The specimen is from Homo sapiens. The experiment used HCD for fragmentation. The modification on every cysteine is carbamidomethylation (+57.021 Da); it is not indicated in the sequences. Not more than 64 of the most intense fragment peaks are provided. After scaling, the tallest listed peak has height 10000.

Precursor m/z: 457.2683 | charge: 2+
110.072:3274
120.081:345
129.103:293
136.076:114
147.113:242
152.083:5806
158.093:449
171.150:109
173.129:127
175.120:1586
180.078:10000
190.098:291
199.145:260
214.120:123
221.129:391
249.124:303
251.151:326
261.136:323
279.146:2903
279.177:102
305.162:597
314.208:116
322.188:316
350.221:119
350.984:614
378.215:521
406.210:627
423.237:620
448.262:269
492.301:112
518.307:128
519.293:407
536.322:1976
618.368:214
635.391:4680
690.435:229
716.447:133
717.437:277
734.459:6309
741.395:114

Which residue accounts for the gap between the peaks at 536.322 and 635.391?
Spacing 99.069 -> valine (V), residue mass 99.068.

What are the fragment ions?
y1+ +R (175.120) | y2+ +F (322.188) | y3+ +T (423.237) | y4+ +L (536.322) | y5+ +V (635.391) | y6+ +V (734.459) | b1+ +(ac)-H (180.078) | b2+ +V (279.146) | b3+ +V (378.215) | y1-NH3+ (158.093) | y2-NH3+ (305.162) | y3-NH3+ (406.210) | y4-H2O+ (518.307) | y4-NH3+ (519.293) | y5-NH3+ (618.368) | y6-H2O+ (716.447) | y6-NH3+ (717.437) | b2-H2O+ (261.136) | a1+ (152.083) | a2+ (251.151) | a3+ (350.221) | p-H2O++ (448.262) | int. VV-CO (171.150) | int. VV (199.145) | int. TF-CO (221.129) | int. TF (249.124) | int. VLT (314.208) | immonium H (110.072) | immonium F (120.081)

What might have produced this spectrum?
(ac)-HVVLTFR
Match confidence: 99%
Close rivals: none in contention

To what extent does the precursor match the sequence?
The deviation from the calculated m/z of 457.2663 is +4.3 ppm.

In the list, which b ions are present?
b1, b2 and b3.